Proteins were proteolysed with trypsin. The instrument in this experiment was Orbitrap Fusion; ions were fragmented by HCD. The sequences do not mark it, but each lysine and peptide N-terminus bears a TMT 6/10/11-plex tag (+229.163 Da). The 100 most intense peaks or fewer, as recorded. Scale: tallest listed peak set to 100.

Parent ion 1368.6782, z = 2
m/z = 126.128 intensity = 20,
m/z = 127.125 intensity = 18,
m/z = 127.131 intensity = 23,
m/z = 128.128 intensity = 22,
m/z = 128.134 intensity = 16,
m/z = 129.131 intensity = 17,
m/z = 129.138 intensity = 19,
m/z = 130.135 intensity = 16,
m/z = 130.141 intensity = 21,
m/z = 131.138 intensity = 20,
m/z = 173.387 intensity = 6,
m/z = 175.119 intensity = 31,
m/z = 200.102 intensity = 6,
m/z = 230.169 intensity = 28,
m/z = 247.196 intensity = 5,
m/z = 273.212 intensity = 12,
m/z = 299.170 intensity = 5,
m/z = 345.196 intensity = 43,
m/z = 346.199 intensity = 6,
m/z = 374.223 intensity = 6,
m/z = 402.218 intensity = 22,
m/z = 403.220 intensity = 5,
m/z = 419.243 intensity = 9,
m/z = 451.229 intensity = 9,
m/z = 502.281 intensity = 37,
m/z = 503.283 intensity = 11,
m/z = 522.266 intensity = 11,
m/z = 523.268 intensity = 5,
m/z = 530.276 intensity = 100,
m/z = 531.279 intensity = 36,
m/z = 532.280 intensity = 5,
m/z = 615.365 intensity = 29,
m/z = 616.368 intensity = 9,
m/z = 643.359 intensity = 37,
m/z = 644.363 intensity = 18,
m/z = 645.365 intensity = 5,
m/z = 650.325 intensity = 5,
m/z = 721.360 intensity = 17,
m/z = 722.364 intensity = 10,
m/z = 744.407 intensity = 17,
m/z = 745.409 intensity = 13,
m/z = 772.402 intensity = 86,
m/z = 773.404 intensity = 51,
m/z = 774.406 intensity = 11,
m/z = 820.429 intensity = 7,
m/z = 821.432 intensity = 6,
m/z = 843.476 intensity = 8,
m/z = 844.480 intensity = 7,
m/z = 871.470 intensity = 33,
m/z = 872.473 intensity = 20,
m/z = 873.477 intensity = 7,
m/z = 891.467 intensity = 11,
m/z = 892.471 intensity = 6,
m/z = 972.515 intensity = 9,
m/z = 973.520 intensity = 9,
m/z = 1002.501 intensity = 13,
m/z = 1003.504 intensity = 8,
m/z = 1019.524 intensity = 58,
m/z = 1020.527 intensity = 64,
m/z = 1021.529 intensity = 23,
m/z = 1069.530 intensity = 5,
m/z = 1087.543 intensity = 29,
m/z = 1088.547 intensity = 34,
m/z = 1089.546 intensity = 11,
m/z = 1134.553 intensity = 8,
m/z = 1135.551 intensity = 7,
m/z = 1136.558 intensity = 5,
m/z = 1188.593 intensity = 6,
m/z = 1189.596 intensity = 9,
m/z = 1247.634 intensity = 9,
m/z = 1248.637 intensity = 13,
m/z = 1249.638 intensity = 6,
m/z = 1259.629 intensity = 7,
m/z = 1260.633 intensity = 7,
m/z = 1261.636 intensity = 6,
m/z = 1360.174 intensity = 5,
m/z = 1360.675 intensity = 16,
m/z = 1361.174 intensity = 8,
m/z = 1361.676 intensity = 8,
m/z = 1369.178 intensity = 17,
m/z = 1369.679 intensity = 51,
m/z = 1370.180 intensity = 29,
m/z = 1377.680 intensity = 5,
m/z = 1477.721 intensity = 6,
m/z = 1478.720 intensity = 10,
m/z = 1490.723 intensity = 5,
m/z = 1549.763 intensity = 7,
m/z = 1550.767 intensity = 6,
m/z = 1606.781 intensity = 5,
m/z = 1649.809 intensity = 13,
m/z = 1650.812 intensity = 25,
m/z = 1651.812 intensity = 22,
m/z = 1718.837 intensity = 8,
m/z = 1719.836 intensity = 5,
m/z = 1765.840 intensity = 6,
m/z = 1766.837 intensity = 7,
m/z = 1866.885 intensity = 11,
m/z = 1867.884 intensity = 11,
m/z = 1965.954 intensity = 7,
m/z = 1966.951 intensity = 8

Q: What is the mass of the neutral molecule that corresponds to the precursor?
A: Multiplying (m/z − 1.00728) by 2 gives a neutral mass of 2735.342 Da.

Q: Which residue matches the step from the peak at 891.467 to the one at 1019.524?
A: Taking the difference yields 128.057, in agreement with glutamine (Q), residue mass 128.059.

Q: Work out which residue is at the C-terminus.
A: The residue is arginine (R).

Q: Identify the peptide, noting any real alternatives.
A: {"DGQIEVTDTATELDQAVAQAFER": "almost certain, 99%"}

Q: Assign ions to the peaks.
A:
* 175.12 = y1+
* 451.23 = y3+
* 522.27 = y4+
* 650.33 = y5+
* 721.36 = y6+
* 820.43 = y7+
* 891.47 = y8+
* 1019.52 = y9+
* 1134.55 = y10+
* 1247.63 = y11+
* 1477.72 = y13+
* 1649.81 = y15+
* 345.20 = b1+
* 402.22 = b2+
* 530.28 = b3+
* 643.36 = b4+
* 772.40 = b5+
* 871.47 = b6+
* 972.52 = b7+
* 1087.54 = b8+
* 1188.59 = b9+
* 1259.63 = b10+
* 1360.68 = b11+
* 1002.50 = y9-NH3+
* 1069.53 = b8-H2O+
* 374.22 = a2+
* 502.28 = a3+
* 615.37 = a4+
* 744.41 = a5+
* 843.48 = a6+
* 1360.17 = precursor-NH3++
* 200.10 = internal QA
* 299.17 = internal GQI
* 230.17 = intact tag
* 126.13 = reporter ion
* 127.13 = reporter ion
* 127.13 = reporter ion
* 128.13 = reporter ion
* 128.13 = reporter ion
* 129.13 = reporter ion
* 129.14 = reporter ion
* 130.14 = reporter ion
* 130.14 = reporter ion
* 131.14 = reporter ion
* 346.20 = b1+ isotope
* 403.22 = b2+ isotope
* 503.28 = a3+ isotope
* 523.27 = y4+ isotope
* 531.28 = b3+ isotope
* 532.28 = b3+ 2nd isotope
* 616.37 = a4+ isotope
* 644.36 = b4+ isotope
* 645.37 = b4+ 2nd isotope
* 722.36 = y6+ isotope
* 745.41 = a5+ isotope
* 773.40 = b5+ isotope
* 774.41 = b5+ 2nd isotope
* 821.43 = y7+ isotope
* 844.48 = a6+ isotope
* 872.47 = b6+ isotope
* 873.48 = b6+ 2nd isotope
* 892.47 = y8+ isotope
* 973.52 = b7+ isotope
* 1003.50 = y9-NH3+ isotope
* 1020.53 = y9+ isotope
* 1021.53 = y9+ 2nd isotope
* 1088.55 = b8+ isotope
* 1089.55 = b8+ 2nd isotope
* 1135.55 = y10+ isotope
* 1136.56 = y10+ 2nd isotope
* 1248.64 = y11+ isotope
* 1249.64 = y11+ 2nd isotope
* 1260.63 = b10+ isotope
* 1261.64 = b10+ 2nd isotope
* 1361.68 = b11+ isotope
* 1478.72 = y13+ isotope
* 1650.81 = y15+ isotope
* 1651.81 = y15+ 2nd isotope

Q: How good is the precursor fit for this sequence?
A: The calculated m/z is 1368.6799, so the error is -1.3 ppm.

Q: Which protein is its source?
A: Uncharacterized protein, isoform T (10737, B7YZL3), residues 593 to 615; it is shared, with other genes numbering 2.